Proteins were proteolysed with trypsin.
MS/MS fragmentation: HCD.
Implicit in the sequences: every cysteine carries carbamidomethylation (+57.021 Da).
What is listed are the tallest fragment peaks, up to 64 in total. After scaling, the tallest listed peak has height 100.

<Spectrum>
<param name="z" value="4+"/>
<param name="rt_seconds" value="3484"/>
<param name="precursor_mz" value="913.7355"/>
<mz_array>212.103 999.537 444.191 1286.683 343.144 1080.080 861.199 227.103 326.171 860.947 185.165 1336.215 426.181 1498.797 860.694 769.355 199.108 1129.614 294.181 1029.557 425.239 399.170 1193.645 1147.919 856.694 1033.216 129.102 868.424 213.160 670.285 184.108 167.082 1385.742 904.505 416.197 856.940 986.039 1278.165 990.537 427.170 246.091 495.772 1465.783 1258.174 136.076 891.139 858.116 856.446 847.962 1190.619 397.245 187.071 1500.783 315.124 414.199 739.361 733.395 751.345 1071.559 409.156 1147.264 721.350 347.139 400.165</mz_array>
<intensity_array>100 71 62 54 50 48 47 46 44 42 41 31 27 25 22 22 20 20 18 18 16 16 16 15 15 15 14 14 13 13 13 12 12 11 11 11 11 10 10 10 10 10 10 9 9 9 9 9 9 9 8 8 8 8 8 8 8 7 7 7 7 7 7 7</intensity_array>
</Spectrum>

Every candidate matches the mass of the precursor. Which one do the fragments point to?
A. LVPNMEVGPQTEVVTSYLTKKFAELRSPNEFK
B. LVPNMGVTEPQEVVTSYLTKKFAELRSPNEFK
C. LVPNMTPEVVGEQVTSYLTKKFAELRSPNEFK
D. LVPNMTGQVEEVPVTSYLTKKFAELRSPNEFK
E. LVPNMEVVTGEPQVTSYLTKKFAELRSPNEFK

Option C, LVPNMTPEVVGEQVTSYLTKKFAELRSPNEFK. b and y ions with a match: 16 for A, 16 for B, 25 for C, 18 for D and 18 for E.

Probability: 0.99
Labelled peaks:
ion	m/z
y1-H2O	129.10
imm. Y	136.08
internal PN-CO	184.11
a2	185.17
internal GE	187.07
internal TP	199.11
internal PN	212.10
b2	213.16
internal PE	227.10
internal NM	246.09
y2	294.18
internal PEV	326.17
internal PNM	343.14
internal NMT	347.14
internal VGEQ	414.20
internal PEVV	425.24
internal PNMT	444.19
y8²⁺	495.77
internal PNMTPE	670.29
y6	721.35
y12²⁺	733.40
y14²⁺	847.96
y22³⁺	858.12
y30⁴⁺	860.69
y30⁴⁺ isotope	860.95
y30⁴⁺ 2nd isotope	861.20
y23³⁺	891.14
y15²⁺	904.51
y16²⁺	986.04
y8	990.54
y26³⁺	999.54
y17²⁺	1029.56
y27³⁺	1033.22
y18-NH3²⁺	1071.56
y18²⁺	1080.08
y19²⁺	1129.61
y30³⁺	1147.26
y10	1190.62
y20²⁺	1193.65
y21²⁺	1258.17
y22-NH3²⁺	1278.17
y22²⁺	1286.68
y23²⁺	1336.22
y24²⁺	1385.74
y12	1465.78
y26²⁺	1498.80
b27-H2O²⁺	1500.78